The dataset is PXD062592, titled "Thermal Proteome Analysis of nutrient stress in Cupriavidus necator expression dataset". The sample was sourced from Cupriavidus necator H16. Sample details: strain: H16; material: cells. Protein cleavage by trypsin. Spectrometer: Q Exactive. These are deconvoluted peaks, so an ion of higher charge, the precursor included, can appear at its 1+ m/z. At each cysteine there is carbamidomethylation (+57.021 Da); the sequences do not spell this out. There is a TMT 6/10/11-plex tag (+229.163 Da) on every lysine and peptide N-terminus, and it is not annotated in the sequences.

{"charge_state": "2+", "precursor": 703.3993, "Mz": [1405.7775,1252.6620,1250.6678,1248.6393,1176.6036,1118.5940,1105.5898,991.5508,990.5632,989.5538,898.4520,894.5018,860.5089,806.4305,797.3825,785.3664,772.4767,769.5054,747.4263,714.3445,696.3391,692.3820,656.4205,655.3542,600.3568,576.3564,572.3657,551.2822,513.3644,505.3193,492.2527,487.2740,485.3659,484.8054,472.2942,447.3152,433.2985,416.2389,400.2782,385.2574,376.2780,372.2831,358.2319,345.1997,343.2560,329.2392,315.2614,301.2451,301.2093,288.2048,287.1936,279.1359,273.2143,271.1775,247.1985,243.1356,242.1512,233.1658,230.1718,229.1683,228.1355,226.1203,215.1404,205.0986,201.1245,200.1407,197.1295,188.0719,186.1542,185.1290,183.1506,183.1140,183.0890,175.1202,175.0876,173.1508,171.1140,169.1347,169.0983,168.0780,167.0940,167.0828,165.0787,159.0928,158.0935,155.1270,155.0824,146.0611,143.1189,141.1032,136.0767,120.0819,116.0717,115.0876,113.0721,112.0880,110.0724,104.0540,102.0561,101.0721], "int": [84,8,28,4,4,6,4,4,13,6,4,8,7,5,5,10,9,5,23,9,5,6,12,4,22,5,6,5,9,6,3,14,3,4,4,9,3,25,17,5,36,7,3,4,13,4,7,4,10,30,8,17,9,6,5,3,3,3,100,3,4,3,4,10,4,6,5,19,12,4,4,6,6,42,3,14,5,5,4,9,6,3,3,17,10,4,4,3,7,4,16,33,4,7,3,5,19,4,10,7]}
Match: ADAIFIEELR - confident
Molecular formula: C61[13C]4H105N14[15N]O19; Calculated monoisotopic mass: 1404.7816 Da; Precursor error: +1.8 ppm; Matched intensity: 38%; Bonds covered: 9 of 9; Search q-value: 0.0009; Source protein: GMP synthase [glutamine-hydrolyzing] (guaA, Q0KA43); Position in protein: 422-431; Taxon: Cupriavidus necator; Residues the ladder does not order: none
Fragment ions: 175.12 y(1); 288.20 y(2); 806.43 y(6); 990.56 y(8); 1105.59 y(9); 301.21 b(1); 416.24 b(2); 487.27 b(3); 600.36 b(4); 747.43 b(5); 860.51 b(6); 989.55 b(7); 1118.59 b(8); 158.09 y(1)-NH3; 271.18 y(2)-NH3; 273.21 a(1); 572.37 a(4); 102.06 E immonium; 112.09 R-NH3 immonium; 120.08 F immonium; 230.17 tag ion